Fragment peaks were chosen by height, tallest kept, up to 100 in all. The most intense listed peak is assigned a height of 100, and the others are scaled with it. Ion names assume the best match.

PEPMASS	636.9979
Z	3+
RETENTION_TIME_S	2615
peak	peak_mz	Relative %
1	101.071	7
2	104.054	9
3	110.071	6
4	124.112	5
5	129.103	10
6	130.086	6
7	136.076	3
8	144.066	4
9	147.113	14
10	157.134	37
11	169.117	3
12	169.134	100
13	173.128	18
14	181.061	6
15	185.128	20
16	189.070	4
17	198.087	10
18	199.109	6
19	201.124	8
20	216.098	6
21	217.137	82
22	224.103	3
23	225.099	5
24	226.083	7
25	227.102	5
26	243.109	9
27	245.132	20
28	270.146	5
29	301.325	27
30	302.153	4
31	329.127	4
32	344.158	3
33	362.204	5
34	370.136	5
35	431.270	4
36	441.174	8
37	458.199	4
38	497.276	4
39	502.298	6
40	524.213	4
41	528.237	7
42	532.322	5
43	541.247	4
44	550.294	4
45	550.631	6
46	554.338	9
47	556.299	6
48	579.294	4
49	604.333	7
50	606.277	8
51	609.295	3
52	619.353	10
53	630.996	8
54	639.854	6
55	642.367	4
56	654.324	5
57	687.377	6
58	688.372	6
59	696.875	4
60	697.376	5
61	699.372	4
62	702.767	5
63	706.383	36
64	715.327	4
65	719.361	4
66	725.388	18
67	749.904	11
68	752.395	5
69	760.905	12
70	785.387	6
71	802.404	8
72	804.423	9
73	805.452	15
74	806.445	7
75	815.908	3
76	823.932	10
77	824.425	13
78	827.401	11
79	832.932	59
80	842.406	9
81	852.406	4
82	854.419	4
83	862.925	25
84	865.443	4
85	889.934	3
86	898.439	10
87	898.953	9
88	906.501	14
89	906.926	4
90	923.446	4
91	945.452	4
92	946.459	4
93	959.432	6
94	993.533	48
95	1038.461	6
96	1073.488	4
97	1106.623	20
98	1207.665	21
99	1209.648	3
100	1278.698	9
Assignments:
y1	147.113
y3	431.270
y4	532.322
y5	619.353
y6	706.383
y7	805.452
y8	906.501
y9	993.533
y10	1106.623
y11	1207.665
y11²⁺	604.333
y12	1278.698
y12²⁺	639.854
y13²⁺	696.875
y14²⁺	725.388
y15²⁺	760.905
y16²⁺	804.423
y17²⁺	832.932
b2	245.132
b3	302.153
y1-H2O	129.103
y1-NH3	130.086
y6-H2O	688.372
y15-NH3²⁺	752.395
y17-H2O²⁺	823.932
y17-NH3²⁺	824.425
y18-NH3²⁺	889.934
a2	217.137
prec-H2O³⁺	630.996
internal-IS-CO	173.128
internal-MG	189.070
internal-GSA-H2O	198.087
internal-IS	201.124
internal-GSA	216.098
internal-AGN	243.109
internal-GNAT	344.158
imm. Q	101.071
imm. M	104.054
y13²⁺ isotope	697.376
Best candidate: LMGSAGNATISTVSSTQRK
Match confidence: very high, 99%
Modified residues: none; Chemical formula: C77H137N25O29S; Calculated mass: 1907.9735 Da; Precursor mass error: -0.8 ppm; Bond coverage: 16 of 18; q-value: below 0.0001; Precursor neutral mass: 1907.972 Da; Residues whose order the peaks leave open: L1-M2, Q17-R18

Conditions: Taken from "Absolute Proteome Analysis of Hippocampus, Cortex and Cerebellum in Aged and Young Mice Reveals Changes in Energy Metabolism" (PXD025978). The origin of the sample is Mus musculus. Experimental condition: strain: C57BL/10J; extract: SDS lysate, MED FASP LysC and trypsin digest. The protease used was trypsin. Instrument: Q Exactive HF; fragmentation: HCD.